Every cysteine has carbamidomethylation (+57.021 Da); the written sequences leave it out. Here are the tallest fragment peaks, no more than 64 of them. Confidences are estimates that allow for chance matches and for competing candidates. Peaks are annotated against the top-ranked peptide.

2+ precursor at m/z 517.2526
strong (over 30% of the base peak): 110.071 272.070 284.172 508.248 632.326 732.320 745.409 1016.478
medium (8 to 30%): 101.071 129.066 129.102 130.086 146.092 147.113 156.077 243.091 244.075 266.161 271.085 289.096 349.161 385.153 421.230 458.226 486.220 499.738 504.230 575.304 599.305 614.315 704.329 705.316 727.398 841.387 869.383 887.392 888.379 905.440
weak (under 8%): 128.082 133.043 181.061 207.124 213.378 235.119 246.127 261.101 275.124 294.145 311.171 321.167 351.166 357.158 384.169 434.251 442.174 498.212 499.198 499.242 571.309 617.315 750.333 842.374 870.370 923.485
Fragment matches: y6 (632.326); y7 (745.409); b2-NH3 (272.070); b7-H2O (732.320); H immonium (110.071); y2 (284.172); parent-H2O++ (508.248); y2-H2O (266.161); y5 (575.304); b8 (887.392); b2 (289.096); y8 (905.440); y1 (147.113); b2-H2O (271.085); a1 (101.071); y1-H2O (129.102); internal GGPH (349.161); b3-NH3 (385.153); y1-NH3 (130.086); y3 (421.230); b8-H2O (869.383); b5-H2O (498.212); a2 (261.101); internal HH (275.124); internal PH-CO (207.124); b3-H2O (384.169); b7 (750.333); b4-NH3 (442.174); internal PH (235.119); b5-NH3 (499.198); b8-NH3 (870.370); C(cam) immonium (133.043)
Rank 1: QCLGGPHHK
ID confidence: 99%
Monoisotopic mass: 1032.4923 Da | Precursor error: -1.6 ppm | Explained intensity: 66% | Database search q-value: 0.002 | Neutral mass: 1032.491 Da | Cleavage: one end was not made by the enzyme | Order not shown by the fragments: G5-P6

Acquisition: Organism: Xenopus laevis. Conditions of this sample: material: calvaria bone (frontoparietal); time: stage NF60 (metamorphic tadpole). The peptides result from digestion with trypsin. Measurements were performed with Q Exactive HF-X as the instrument. Fragment peaks have been charge-reduced to 1+ wherever their charge could be determined.